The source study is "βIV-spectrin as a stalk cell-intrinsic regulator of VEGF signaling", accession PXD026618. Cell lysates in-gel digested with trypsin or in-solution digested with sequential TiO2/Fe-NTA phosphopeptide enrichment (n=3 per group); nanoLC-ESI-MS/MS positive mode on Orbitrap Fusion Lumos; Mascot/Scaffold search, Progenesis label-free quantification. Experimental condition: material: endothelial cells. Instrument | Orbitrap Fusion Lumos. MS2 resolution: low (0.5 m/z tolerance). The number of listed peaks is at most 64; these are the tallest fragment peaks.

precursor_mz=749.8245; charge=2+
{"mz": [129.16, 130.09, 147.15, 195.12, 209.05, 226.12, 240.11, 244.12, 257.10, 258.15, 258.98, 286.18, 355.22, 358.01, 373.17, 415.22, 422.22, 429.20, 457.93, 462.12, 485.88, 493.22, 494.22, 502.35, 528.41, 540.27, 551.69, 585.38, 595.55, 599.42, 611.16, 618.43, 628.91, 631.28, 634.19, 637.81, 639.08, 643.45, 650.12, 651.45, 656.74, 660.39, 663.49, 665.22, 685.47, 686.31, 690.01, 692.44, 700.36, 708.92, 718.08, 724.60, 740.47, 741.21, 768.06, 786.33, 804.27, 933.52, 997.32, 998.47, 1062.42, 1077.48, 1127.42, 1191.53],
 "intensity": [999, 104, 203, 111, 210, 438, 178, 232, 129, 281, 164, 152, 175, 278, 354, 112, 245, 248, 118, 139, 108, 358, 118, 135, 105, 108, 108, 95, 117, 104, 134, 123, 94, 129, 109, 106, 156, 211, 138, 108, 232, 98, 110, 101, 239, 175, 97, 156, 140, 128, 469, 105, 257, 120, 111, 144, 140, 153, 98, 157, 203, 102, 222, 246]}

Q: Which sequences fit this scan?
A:
  DKEEEM[+15.9949]EVAM[+15.9949]QK, 0.99

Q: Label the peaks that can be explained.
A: 129.16 (y1-H2O), 226.12 (b2-H2O), 493.22 (y4), 373.17 (b3), 258.15 (y2-NH3), 422.22 (y3), 244.12 (b2), 147.15 (y1), 355.22 (b3-H2O), 692.44 (y11++), 502.35 (b4), 631.28 (b5), 257.10 (y2-H2O), 494.22 (y4 M+1), 1077.48 (b9), 997.32 (y8)

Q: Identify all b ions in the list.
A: b2, b3, b4, b5 and b9.

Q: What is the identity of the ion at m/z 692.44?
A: The peak at m/z 692.44 comes from y11++, that is, the last 11 residues (KEEEMEVAMQK), charge 2+.

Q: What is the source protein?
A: Serine/threonine-protein kinase MRCK beta (Cdc42bpb, Q7TT50), residues 600 to 611.

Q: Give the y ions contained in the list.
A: y1, y3, y4, y8 and y11.